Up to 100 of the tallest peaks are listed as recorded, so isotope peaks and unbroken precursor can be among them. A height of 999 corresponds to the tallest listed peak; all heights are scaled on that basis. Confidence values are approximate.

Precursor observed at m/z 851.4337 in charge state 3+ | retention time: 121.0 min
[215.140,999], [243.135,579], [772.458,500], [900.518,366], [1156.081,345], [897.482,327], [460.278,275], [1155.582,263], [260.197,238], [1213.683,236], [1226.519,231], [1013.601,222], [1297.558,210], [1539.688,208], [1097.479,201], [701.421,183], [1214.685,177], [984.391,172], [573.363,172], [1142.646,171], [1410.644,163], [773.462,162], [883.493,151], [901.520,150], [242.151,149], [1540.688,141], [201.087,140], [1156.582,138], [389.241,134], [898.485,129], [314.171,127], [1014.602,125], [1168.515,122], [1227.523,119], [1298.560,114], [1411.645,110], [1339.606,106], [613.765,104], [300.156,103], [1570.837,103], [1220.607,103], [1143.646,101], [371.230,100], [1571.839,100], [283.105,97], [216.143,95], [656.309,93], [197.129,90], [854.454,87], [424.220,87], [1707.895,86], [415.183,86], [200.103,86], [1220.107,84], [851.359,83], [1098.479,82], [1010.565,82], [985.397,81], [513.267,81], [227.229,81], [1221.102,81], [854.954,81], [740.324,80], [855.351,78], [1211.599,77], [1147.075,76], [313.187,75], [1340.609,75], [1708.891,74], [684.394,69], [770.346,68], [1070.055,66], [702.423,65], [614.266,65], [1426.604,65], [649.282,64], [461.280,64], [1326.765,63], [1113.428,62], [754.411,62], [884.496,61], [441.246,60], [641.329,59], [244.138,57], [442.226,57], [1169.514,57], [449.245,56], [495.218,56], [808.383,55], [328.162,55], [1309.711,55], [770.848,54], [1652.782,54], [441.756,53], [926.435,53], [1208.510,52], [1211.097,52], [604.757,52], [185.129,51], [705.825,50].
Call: LEGDSTELHDQ[Deamidated]IAELQAQIAELK
ID confidence: secure, 99%
Runners-up: n/a
Formula: C109H178N28O42 | Monoisotopic mass: 2551.2653 Da | Mass error: +5.5 ppm | Matched intensity: 79% | From protein: Myosin-9 isoform X1 (myh9b, A0AC58J082) | Measured neutral mass: 2551.279 Da
Peaks accounted for: 215.14 is a2, 243.14 is b2, 772.46 is y7, 900.52 is y8, 1156.08 is y21^2+ M+1, 460.28 is y4, 1155.58 is y21^2+, 260.20 is y2, 1213.68 is y11, 1226.52 is b11, 1013.60 is y9, 1539.69 is b14, 1097.48 is b10, 701.42 is y6, 1214.69 is y11 M+1, 573.36 is y5, 1142.65 is y10, 1410.64 is b13, 773.46 is y7 M+1, 883.49 is y8-NH3, 901.52 is y8 M+1, 242.15 is int. LQ, 1540.69 is b14 M+1, 201.09 is int. AE, 1156.58 is y21^2+ M+2, 389.24 is y3, 314.17 is int. Q[Deamidated]IA, 1014.60 is y9 M+1, 1227.52 is b11 M+1, 1411.65 is b13 M+1, 1339.61 is b12, 613.77 is b11^2+, 300.16 is b3, 1570.84 is y14, 1220.61 is y22^2+ M+1, 1143.65 is y10 M+1, 371.23 is y3-H2O, 1571.84 is y14 M+1, 216.14 is a2 M+1, 854.45 is y15^2+, 1707.90 is y15, 415.18 is b4, 200.10 is int. QA, 1220.11 is y22^2+, 1098.48 is b10 M+1, 1221.10 is y22^2+ M+2, 854.95 is y15^2+ M+1, 1211.60 is y22-H2O^2+ M+1, 1147.08 is y21-NH3^2+, 313.19 is int. LQA, 1340.61 is b12 M+1, 1708.89 is y15 M+1, 684.39 is y6-NH3, 770.35 is b14^2+, 702.42 is y6 M+1, 614.27 is b11^2+ M+1, 461.28 is y4 M+1, 1326.77 is y12, 884.50 is y8-NH3 M+1, 441.25 is int. LQAQ, 244.14 is b2 M+1, 495.22 is int. ELHD, 328.16 is int. QAQ, 770.85 is b14^2+ M+1, 1652.78 is b15, 441.76 is y8-H2O^2+, 926.44 is b17^2+, 1208.51 is b11-H2O, 1211.10 is y22-H2O^2+, 604.76 is b11-H2O^2+, 185.13 is int. IA, 705.83 is b13^2+

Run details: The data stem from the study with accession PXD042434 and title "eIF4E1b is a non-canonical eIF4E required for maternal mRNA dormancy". This sample is of Danio rerio origin. Proteolysis was carried out with trypsin. Ion dissociation was performed by HCD.